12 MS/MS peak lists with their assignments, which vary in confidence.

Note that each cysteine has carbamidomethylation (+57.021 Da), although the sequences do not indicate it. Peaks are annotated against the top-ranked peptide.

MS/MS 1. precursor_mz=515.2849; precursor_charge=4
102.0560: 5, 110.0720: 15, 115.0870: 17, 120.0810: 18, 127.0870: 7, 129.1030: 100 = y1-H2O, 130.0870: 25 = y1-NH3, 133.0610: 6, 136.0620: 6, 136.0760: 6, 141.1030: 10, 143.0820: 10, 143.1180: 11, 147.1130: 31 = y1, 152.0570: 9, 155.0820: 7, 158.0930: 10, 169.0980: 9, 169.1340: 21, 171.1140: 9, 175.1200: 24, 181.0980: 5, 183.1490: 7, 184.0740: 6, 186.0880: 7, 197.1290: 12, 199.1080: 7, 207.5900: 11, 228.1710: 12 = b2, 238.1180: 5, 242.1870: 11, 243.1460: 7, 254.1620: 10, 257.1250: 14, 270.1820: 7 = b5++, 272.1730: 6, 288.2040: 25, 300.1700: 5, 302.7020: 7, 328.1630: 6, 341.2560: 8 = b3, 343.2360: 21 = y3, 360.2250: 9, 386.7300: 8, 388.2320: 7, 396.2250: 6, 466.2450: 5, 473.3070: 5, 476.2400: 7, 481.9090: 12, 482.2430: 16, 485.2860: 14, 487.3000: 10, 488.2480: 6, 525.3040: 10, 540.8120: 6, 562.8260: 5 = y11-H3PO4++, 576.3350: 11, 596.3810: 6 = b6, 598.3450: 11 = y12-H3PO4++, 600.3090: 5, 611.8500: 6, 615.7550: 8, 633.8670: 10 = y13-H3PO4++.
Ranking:
* VKIPTGPAATSRPVS[+79.9663]TAPVK picked at isotope +1 | speculative, 30%
* VKIPTGPAATS[+79.9663]RPVSTAPVK picked at isotope +1 | speculative, 25%
* VKIPTGPAATSRPVST[+79.9663]APVK picked at isotope +1 | speculative, 20%
* VKIPTGPAAT[+79.9663]SRPVSTAPVK picked at isotope +1 | speculative, 15%

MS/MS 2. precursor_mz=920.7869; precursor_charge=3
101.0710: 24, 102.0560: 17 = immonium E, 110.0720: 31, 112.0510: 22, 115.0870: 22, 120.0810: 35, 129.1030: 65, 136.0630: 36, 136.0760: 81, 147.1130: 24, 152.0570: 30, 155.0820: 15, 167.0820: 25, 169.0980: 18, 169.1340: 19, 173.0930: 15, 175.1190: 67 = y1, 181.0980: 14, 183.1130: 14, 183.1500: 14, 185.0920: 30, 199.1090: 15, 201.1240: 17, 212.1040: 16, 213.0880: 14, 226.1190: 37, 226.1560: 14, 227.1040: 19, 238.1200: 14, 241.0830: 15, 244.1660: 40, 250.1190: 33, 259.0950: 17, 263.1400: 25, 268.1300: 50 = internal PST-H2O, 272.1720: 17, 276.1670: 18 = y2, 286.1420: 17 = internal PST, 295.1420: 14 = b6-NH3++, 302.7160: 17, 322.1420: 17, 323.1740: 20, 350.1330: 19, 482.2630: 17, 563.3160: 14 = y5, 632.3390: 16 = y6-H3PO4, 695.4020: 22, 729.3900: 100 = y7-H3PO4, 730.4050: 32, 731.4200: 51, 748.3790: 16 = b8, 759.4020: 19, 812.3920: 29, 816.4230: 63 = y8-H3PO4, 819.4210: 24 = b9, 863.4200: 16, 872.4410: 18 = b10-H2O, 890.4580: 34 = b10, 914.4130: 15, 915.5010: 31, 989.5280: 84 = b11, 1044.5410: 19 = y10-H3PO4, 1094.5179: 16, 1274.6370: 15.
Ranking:
* KTTSSTAAAAVPSTITEEVSPS[+79.9663]TSVTR picked at isotope +1 | good, 90%
PTMs: phosphorylation on S22
Theoretical neutral mass: 2758.3274 Da
Stretches of unproven order: K1-A8, P12-S22, T23-V25

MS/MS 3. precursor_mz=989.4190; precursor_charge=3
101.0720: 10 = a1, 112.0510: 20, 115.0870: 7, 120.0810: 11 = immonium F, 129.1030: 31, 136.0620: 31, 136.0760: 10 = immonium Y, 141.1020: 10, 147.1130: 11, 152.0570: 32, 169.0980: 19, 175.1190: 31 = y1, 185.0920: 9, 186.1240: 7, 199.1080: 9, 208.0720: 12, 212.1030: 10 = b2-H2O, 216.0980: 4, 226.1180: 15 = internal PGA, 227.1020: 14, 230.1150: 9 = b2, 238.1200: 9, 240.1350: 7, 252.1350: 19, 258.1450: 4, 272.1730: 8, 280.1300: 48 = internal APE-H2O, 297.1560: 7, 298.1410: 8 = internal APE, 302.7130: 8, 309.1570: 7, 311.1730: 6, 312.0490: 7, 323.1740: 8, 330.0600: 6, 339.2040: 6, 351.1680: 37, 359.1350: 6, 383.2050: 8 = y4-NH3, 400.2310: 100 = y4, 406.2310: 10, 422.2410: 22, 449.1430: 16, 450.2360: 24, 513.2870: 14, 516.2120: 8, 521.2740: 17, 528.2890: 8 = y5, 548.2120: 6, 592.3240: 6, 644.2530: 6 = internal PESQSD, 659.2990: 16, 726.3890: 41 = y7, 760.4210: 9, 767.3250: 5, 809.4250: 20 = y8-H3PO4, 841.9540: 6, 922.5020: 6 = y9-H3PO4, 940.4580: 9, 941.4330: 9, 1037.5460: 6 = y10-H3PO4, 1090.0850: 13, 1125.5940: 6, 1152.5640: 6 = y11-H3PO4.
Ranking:
* QTSSFYAPESQSDTDADDLT[+79.9663]PTQPGAR picked at isotope +1 | good, 90%
PTMs: phosphorylation on T20
Theoretical neutral mass: 2964.2298 Da
Stretches of unproven order: Q1-T2, S3-T20, P21-T22, P24-A26

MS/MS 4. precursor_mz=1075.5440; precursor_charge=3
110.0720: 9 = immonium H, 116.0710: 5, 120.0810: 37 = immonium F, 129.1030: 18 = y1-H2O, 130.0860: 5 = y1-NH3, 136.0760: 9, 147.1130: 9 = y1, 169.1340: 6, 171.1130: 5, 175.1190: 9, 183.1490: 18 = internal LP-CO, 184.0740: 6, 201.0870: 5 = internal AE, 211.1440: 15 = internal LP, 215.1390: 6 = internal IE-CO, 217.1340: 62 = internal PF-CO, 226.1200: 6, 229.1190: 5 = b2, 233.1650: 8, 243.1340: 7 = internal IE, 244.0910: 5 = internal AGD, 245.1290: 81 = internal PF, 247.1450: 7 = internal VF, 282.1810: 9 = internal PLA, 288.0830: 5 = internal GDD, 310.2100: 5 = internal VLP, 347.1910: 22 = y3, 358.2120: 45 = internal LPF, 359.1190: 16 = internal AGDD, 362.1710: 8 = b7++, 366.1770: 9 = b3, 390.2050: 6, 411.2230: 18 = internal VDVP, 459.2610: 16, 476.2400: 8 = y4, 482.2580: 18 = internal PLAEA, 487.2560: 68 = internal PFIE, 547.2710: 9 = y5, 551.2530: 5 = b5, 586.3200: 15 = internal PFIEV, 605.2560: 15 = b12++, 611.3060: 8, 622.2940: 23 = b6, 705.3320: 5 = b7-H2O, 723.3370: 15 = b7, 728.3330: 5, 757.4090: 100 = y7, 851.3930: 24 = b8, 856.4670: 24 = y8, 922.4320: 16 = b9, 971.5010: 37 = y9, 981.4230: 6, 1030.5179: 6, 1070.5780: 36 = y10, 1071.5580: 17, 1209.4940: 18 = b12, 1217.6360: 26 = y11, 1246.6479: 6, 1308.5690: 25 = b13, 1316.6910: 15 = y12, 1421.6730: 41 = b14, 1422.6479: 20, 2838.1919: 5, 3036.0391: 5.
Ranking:
* DLHANATQAGDDVLPFIEVFVDVPLAEAEK picked at isotope +1 | firm, 99%
PTMs: none
Theoretical neutral mass: 3222.6085 Da
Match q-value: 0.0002
Stretches of unproven order: D1-L2, A4-N5, G10-D12, P15-E18, P24-L25, A28-E29

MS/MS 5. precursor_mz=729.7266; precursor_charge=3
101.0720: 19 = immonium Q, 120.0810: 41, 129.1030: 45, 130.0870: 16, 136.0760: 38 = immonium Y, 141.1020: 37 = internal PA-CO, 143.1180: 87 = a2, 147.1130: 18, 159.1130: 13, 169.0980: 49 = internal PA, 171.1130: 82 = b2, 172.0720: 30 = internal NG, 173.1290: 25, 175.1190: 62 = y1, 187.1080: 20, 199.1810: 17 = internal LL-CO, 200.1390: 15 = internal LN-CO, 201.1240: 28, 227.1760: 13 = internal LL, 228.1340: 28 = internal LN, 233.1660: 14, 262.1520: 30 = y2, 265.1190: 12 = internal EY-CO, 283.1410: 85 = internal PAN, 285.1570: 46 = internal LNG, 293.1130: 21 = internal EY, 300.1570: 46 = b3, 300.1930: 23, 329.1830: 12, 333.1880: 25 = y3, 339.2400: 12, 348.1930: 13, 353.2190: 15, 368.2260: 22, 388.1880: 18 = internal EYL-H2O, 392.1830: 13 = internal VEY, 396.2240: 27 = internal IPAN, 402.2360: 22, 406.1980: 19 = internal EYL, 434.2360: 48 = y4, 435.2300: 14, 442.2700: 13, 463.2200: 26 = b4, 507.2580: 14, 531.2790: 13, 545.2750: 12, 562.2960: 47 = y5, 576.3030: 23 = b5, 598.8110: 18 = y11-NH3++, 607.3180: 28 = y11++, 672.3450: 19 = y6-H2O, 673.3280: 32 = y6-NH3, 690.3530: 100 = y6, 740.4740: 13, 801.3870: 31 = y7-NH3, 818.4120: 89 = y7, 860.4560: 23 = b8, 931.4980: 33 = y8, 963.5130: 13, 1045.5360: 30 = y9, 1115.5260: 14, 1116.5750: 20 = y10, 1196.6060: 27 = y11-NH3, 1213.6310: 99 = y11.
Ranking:
* AVEYLLNGIPANLQQQTASR picked at isotope +1 | firm, 98%
PTMs: none
Theoretical neutral mass: 2185.1491 Da
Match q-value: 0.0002
Stretches of unproven order: A1-V2, L6-G8

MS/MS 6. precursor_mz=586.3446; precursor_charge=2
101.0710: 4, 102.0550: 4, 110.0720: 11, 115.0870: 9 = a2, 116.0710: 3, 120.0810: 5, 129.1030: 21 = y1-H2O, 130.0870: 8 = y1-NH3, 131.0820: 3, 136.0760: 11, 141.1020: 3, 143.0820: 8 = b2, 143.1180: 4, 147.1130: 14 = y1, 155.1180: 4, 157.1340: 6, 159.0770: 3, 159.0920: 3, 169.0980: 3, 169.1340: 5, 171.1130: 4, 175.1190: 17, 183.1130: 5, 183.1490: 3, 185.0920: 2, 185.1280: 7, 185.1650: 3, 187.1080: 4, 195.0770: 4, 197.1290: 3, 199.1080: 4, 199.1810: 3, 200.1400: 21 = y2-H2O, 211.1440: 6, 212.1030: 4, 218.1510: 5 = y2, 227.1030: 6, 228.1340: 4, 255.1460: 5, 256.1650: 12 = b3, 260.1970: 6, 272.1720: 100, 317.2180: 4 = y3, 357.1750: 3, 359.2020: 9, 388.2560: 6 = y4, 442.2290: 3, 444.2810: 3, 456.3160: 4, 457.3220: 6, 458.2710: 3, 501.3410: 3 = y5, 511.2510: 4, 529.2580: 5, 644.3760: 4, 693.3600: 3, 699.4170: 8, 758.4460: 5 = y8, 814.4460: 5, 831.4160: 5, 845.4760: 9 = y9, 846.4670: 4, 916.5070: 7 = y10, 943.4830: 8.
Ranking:
* AALASGGE[+14.0157]LAVAK | good, 85%
PTMs: methylation on E8
Theoretical neutral mass: 1170.6608 Da
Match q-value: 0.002
Stretches of unproven order: G6-E8

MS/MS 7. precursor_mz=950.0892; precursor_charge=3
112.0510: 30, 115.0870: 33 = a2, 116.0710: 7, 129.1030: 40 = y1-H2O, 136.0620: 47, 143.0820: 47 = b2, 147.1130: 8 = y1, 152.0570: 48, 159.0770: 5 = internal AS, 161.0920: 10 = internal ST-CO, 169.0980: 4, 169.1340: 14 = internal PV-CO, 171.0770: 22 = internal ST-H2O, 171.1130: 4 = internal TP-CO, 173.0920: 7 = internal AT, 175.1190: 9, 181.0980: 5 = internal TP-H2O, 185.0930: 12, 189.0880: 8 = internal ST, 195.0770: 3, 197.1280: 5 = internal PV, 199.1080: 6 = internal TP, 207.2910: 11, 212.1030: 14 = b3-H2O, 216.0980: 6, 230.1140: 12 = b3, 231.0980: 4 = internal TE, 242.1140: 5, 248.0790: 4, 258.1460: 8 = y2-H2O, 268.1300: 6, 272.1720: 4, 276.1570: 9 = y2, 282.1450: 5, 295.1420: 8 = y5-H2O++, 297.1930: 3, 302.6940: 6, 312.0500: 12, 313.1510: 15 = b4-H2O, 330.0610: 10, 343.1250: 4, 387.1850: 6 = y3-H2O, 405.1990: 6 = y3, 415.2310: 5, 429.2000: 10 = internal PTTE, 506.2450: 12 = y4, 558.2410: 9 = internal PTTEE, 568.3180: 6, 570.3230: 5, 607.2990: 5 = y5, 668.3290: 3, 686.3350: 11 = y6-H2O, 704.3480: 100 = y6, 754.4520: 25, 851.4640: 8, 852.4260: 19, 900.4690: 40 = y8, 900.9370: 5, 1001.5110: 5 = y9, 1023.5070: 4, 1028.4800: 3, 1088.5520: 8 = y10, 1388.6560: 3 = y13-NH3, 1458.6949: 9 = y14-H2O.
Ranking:
* AASTN[+0.9840]GS[+79.9663]DSSATLKASTESTPVPTTEEK | tentative, 40%
* AASTNGSDSSATLKAST[+79.9663]ESTPVPTTEEK picked at isotope +1 | speculative, 30%
* AASTNGSDSSATLKAS[+79.9663]TESTPVPTTEEK picked at isotope +1 | speculative, 15%

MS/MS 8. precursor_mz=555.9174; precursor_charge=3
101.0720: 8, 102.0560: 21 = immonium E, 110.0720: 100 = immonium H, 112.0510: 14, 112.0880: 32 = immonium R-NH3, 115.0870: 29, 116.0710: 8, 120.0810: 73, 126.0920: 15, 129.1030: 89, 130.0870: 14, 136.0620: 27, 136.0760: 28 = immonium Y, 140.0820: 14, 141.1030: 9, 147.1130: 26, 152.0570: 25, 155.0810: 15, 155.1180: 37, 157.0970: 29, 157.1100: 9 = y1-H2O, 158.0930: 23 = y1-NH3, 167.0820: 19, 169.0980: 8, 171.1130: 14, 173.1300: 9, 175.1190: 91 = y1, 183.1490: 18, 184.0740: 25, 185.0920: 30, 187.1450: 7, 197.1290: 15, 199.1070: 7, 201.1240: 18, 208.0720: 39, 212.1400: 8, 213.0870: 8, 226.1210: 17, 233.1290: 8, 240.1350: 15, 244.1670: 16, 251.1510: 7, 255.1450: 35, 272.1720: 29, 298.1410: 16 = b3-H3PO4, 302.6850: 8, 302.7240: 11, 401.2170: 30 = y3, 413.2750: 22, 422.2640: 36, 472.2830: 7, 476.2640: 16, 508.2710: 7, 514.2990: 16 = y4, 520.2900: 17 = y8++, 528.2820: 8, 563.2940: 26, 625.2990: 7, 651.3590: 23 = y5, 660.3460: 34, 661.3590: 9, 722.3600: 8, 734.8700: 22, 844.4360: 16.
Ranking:
* S[+79.9663]LDDDPYKHLPER picked at isotope +1 | fair, 70%
* SLDDDPY[+79.9663]KHLPER picked at isotope +1 | speculative, 10%

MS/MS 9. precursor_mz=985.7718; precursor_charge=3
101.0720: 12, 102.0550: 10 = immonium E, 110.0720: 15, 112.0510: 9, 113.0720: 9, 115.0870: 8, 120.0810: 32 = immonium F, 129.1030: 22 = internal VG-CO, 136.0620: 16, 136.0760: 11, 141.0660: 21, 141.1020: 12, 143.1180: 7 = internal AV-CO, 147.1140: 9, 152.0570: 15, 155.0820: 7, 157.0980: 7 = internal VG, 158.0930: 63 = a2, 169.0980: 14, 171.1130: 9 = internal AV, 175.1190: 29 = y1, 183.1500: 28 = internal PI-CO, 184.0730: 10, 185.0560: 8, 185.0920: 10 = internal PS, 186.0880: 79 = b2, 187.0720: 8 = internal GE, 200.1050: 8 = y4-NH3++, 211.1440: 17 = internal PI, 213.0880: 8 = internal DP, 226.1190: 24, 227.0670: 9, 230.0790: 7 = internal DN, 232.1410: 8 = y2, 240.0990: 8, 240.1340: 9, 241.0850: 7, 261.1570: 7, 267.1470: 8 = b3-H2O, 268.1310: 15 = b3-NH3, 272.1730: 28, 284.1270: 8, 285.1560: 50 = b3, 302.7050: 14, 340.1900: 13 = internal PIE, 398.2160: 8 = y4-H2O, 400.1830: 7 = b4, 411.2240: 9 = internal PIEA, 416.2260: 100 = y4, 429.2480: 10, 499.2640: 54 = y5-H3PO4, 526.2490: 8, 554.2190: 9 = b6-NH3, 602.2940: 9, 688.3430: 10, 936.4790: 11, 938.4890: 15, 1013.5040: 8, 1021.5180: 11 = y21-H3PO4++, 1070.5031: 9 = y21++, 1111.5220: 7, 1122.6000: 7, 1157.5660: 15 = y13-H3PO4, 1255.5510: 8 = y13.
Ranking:
* NAVDNGEDPIEAFNNVGSGSGANKT[+79.9663]PSGR picked at isotope +1 | fair, 80%

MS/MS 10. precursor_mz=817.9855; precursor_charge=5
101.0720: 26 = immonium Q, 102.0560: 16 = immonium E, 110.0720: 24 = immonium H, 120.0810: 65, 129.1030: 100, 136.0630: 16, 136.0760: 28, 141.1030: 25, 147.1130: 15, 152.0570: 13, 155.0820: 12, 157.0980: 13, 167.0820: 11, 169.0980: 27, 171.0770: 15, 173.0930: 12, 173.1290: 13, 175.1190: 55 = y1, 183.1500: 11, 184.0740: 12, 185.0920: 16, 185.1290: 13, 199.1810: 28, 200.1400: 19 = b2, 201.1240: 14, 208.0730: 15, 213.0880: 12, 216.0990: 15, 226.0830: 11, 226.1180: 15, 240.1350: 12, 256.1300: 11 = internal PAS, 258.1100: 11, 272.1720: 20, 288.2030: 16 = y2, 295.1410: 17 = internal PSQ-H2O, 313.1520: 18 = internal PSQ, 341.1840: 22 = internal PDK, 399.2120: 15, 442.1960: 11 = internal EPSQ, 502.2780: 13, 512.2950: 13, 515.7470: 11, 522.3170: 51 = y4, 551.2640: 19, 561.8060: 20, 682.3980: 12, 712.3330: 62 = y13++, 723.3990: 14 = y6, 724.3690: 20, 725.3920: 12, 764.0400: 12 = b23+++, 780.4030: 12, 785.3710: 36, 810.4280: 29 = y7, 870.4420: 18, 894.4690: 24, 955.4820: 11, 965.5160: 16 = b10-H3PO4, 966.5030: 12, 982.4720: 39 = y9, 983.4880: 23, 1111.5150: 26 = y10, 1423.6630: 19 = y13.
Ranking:
* AKQGTES[+79.9663]PALATSSTPDKPASLAAGNEPSQEGDSSNPHIR picked at isotope +2 | tentative, 45%
* AKQGTESPALATSST[+79.9663]PDKPASLAAGNEPSQEGDSSNPHIR picked at isotope +2 | speculative, 10%
* AKQGT[+79.9663]ESPALATSSTPDKPASLAAGNEPSQEGDSSNPHIR picked at isotope +2 | speculative, 10%
* AKQGTESPALATS[+79.9663]STPDKPASLAAGNEPSQEGDSSNPHIR picked at isotope +2 | speculative, 5%

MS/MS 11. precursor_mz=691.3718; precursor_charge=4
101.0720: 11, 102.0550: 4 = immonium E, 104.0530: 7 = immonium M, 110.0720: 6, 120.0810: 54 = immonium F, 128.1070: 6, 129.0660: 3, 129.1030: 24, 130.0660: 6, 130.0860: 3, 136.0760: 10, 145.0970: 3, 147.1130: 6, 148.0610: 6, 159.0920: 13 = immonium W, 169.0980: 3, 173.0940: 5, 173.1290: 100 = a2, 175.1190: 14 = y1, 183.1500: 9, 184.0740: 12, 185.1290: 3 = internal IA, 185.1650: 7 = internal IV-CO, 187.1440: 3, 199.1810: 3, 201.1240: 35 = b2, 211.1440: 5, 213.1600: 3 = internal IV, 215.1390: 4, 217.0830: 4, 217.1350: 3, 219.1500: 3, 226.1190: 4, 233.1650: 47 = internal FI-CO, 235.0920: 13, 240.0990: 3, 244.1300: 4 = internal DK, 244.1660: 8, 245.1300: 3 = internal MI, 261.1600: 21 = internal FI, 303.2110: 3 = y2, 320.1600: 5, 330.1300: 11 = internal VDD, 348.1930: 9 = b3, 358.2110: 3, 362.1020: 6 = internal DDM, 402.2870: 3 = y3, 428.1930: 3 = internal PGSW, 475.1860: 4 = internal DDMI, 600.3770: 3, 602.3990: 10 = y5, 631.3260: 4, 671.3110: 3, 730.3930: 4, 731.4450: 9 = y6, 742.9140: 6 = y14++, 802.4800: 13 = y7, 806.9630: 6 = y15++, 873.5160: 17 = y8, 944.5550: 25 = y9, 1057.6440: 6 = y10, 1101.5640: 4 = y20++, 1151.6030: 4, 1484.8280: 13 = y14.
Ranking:
* TVFIVDDMIDKPGSWIAAAETVVKR picked at isotope +1 | firm, 99%
PTMs: none
Theoretical neutral mass: 2760.4520 Da
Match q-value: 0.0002
Stretches of unproven order: T1-V2, I4-V5, D6-D10, P12-W15, T21-V22

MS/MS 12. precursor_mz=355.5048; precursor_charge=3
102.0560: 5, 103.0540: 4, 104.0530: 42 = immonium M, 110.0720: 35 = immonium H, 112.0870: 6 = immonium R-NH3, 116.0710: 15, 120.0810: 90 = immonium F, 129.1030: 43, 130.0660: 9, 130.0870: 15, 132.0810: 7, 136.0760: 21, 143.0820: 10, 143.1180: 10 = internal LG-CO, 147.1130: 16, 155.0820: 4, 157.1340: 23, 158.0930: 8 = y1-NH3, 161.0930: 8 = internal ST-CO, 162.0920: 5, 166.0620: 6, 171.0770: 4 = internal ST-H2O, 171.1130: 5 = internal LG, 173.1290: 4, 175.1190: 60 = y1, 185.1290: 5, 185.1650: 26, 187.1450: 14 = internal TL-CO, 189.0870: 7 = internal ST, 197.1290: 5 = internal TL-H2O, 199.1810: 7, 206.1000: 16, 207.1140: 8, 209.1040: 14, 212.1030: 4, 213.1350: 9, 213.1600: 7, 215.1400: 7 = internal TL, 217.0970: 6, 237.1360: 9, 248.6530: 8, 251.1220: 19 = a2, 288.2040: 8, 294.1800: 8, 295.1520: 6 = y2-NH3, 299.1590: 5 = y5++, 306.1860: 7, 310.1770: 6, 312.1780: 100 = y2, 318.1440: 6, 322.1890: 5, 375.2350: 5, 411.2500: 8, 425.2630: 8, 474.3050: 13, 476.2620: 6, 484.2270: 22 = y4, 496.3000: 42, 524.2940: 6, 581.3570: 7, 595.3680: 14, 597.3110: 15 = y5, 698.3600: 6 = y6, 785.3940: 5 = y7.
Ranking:
* MFSTLGDHR picked at isotope +1 | firm, 99%
PTMs: none
Theoretical neutral mass: 1062.4917 Da
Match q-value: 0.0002
Stretches of unproven order: M1-F2, G6-D7

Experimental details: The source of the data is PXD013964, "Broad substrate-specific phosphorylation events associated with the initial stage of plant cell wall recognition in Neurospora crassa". The biological source of the sample is Neurospora crassa. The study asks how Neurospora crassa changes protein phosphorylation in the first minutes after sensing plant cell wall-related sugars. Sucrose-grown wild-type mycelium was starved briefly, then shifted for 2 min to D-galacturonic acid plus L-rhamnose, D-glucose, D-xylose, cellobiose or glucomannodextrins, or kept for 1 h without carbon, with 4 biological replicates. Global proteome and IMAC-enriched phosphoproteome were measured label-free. Digest: trypsin. Acquired on Q Exactive.